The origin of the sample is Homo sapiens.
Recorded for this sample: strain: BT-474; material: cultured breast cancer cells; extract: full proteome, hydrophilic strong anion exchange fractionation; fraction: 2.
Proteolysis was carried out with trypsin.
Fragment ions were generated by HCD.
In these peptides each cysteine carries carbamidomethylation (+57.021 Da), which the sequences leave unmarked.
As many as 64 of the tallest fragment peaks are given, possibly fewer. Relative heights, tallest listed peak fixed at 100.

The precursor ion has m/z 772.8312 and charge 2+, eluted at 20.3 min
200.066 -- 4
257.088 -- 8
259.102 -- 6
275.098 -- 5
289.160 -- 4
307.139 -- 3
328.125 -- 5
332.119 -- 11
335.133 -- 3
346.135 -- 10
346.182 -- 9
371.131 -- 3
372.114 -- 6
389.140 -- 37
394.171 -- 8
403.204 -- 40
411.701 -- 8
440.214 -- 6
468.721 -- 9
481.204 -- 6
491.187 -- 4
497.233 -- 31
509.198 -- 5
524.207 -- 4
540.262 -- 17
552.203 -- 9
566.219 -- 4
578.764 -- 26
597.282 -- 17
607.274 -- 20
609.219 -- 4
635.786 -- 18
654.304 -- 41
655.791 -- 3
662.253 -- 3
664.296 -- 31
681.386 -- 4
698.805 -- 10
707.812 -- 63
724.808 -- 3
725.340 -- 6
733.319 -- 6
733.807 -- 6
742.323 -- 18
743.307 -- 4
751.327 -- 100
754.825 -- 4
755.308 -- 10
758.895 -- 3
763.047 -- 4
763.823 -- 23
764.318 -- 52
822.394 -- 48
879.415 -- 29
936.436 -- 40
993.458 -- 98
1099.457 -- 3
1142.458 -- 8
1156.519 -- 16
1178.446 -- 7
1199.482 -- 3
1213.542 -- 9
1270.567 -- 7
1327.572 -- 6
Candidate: [Carbamyl]-SSGGGYGGGPAGGHGGNR [confident]
Mods: carbamylation on the N-terminus; Elemental formula: C60H89N25O24; Calculated monoisotopic mass: 1543.6512 Da; Precursor error: -2.2 ppm; Share of listed intensity explained: 77%; Cleavages seen: 16 of 17; Precursor neutral mass: 1543.648 Da
Peak assignments: 200.066: b2-H2O, 257.088: b3-H2O, 259.102: int(SGGG), 275.098: b3, 289.160: y2, 332.119: b4, 335.133: int(GGGY), 346.182: y3, 371.131: b5-H2O, 389.140: b5, 403.204: y4, 411.701: y9²⁺, 440.214: y10²⁺, 468.721: y11²⁺, 497.233: y12²⁺, 524.207: a6, 540.262: y5, 552.203: b6, 578.764: y13²⁺, 597.282: y6, 607.274: y14²⁺, 609.219: b7, 635.786: y15²⁺, 654.304: y7, 664.296: y16²⁺, 698.805: y17-H2O²⁺, 707.812: y17²⁺, 725.340: y8, 763.823: p-H2O²⁺, 764.318: p-NH3²⁺, 822.394: y9, 879.415: y10, 936.436: y11, 993.458: y12, 1142.458: b14, 1156.519: y13, 1199.482: b15, 1213.542: y14, 1270.567: y15